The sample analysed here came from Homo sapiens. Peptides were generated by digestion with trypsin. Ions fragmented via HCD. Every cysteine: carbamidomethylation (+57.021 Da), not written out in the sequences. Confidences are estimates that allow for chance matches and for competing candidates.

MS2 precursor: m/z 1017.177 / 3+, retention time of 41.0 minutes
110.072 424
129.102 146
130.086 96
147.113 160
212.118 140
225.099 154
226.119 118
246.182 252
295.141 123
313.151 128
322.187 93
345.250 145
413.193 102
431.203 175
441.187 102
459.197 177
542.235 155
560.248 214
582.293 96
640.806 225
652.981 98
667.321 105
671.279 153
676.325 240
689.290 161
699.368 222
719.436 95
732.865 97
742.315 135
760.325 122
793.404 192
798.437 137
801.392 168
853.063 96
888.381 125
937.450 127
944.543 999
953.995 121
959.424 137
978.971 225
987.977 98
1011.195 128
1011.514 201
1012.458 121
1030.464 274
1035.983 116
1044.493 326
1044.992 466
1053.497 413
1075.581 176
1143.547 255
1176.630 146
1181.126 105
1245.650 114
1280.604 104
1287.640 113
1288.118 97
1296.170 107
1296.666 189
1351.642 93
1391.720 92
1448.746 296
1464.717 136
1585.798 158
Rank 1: FSSHTEAQAAIHALHGSQTMPGASSSLVVK
Confidence in the match: 0.99
Formula: C131H209N39O43S
Calculated monoisotopic mass: 3048.5087 Da
Intensity explained: 85%
Bonds covered: 20 of 29
From protein: CUGBP Elav-like family member 5 (CELF5, Q8N6W0)
Protein positions: 181-210
Protein's organism: Homo sapiens
Residues the ladder does not order: F1-H4, S17-Q18, P21-A23, S24-L27
Peak annotations: 147.113 y1; 246.182 y2; 345.250 y3; 719.436 y7; 944.543 y10; 1075.581 y11; 1176.630 y12; 1391.720 y14; 1448.746 y15; 1585.798 y16; 793.404 y16 2+; 953.995 y19 2+; 1181.126 y24 2+; 1245.650 y25 2+; 1296.170 y26 2+; 459.197 b4; 560.248 b5; 689.290 b6; 760.325 b7; 888.381 b8; 959.424 b9; 1030.464 b10; 1143.547 b11; 1280.604 b12; 640.806 b12 2+; 1351.642 b13; 676.325 b13 2+; 1464.717 b14; 732.865 b14 2+; 801.392 b15 2+; 937.450 b18 2+; 987.977 b19 2+; 1053.497 b20 2+; 129.102 y1-H2O; 130.086 y1-NH3; 441.187 b4-H2O; 542.235 b5-H2O; 671.279 b6-H2O; 742.315 b7-H2O; 1012.458 b10-H2O; 667.321 b13-H2O 2+; 978.971 b19-H2O 2+; 1044.493 b20-H2O 2+; 1044.992 b20-NH3 2+; 431.203 a4; 225.099 int SH; 226.119 int PGA; 313.151 int PGAS; 322.187 int AIH; 110.072 Imm-H; 1296.666 y26 2+ iso1